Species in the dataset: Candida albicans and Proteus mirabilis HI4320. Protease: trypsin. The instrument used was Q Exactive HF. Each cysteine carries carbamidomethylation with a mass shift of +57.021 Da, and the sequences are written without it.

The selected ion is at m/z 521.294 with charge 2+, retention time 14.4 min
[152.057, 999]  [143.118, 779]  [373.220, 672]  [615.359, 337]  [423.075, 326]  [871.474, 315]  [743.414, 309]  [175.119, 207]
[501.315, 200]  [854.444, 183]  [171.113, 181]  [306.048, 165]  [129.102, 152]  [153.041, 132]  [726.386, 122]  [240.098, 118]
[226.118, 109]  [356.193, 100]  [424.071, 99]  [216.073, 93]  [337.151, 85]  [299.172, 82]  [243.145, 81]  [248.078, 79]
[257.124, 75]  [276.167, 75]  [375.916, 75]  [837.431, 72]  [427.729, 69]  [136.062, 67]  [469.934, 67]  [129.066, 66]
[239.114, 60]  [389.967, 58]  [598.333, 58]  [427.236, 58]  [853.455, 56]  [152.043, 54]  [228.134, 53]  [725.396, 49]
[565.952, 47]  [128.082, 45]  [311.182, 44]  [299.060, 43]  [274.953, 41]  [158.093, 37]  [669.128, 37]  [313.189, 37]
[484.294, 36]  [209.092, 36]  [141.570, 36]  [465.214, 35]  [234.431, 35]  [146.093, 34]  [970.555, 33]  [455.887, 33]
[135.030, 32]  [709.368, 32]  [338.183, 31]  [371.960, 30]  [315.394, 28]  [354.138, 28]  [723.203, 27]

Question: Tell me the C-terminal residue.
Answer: Arginine, R.

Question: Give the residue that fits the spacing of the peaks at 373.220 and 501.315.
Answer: The distance between the peaks is 128.095, which fits the residue mass of lysine (K), 128.095.

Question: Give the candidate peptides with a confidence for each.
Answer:
1) AVQQNKPTR, 99%

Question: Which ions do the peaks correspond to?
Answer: 175.119 is y1, 276.167 is y2, 373.220 is y3, 501.315 is y4, 615.359 is y5, 743.414 is y6, 871.474 is y7, 171.113 is b2, 299.172 is b3, 158.093 is y1-NH3, 356.193 is y3-NH3, 598.333 is y5-NH3, 726.386 is y6-NH3, 854.444 is y7-NH3, 427.729 is y7-NH3^2+, 143.118 is a2, 228.134 is internal-VQ, 243.145 is internal-NK, 257.124 is internal-QQ

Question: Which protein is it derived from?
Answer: Large ribosomal subunit protein bL32 (rpmF, B4ETC5, Proteus mirabilis), residues 2 to 10.

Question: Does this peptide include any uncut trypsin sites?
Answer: Missed sites: 0.